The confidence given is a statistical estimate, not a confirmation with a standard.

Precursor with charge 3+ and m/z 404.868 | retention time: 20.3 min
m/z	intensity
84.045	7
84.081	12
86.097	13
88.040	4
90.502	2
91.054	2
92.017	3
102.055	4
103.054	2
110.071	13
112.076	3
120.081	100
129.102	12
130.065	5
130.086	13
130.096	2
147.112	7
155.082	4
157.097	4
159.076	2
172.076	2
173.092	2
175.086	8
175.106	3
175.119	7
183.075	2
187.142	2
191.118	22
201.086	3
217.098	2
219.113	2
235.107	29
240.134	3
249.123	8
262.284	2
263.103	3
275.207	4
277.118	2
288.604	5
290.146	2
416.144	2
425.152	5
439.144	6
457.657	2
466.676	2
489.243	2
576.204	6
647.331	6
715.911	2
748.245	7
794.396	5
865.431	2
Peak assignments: 120.08 imm. F, 235.11 int. FD-CO, 191.12 a2, 130.09 y1-NH3, 129.10 y1-H2O, 84.08 imm. K-NH3, 249.12 int. FE-CO, 147.11 y1, 84.05 imm. E-H2O, 647.33 y5, 794.40 y6, 88.04 imm. D, 102.06 imm. E, 275.21 y2, 263.10 int. FD, 201.09 int. EA, 173.09 int. EA-CO, 865.43 y7, 183.08 int. EA-H2O, 219.11 b2, 277.12 int. FE
Ranking:
* AFEAFDQEKK - 0.99
Modified residues: none; Elemental formula: C55H81N13O18; Theoretical neutral mass: 1211.5823 Da; Explained intensity: 66%; Cleavages seen: 6 of 9; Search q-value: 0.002; Observed mass: 1211.582 Da

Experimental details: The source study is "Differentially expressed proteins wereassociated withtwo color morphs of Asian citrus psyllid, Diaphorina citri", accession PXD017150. The sample analysed here came from Diaphorina citri. Proteins were digested with trypsin. Spectra were acquired on Q Exactive.